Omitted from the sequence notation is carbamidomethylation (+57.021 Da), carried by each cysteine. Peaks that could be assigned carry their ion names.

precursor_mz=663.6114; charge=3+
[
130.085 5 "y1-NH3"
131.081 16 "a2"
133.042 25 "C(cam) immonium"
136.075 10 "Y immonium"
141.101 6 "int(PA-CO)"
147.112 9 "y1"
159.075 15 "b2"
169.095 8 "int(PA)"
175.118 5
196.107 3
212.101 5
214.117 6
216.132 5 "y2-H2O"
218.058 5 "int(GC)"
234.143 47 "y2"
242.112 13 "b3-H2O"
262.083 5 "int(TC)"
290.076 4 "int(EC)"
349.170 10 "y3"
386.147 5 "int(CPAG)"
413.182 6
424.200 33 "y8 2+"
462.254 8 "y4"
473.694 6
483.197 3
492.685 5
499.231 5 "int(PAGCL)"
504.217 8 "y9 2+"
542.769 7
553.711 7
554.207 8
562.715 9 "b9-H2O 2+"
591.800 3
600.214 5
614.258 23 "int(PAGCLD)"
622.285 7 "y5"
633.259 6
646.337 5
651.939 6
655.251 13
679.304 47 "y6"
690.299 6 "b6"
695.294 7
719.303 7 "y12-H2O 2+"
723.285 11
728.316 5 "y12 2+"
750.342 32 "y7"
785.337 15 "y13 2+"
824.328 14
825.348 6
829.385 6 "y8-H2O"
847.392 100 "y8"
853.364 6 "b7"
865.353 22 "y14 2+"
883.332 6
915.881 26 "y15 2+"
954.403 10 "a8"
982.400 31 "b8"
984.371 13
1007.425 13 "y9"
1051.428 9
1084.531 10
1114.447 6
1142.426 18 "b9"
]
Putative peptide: GTTCNRYECPAGCLDSK (99%)
Mods: only the fixed ones; Precursor mass error: -3.1 ppm; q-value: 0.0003; Organism: Homo sapiens; Observed mass: 1987.812 Da

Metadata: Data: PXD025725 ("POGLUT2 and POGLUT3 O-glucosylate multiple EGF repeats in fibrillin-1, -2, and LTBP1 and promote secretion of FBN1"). Source species: Homo sapiens. Conditions of this sample: strain: HEK293T; material: recombinant protein purified from conditioned medium; genotype: wild type; protein: LTBP1. Enzyme: trypsin. Acquisition details: instrument Q Exactive, fragmentation HCD.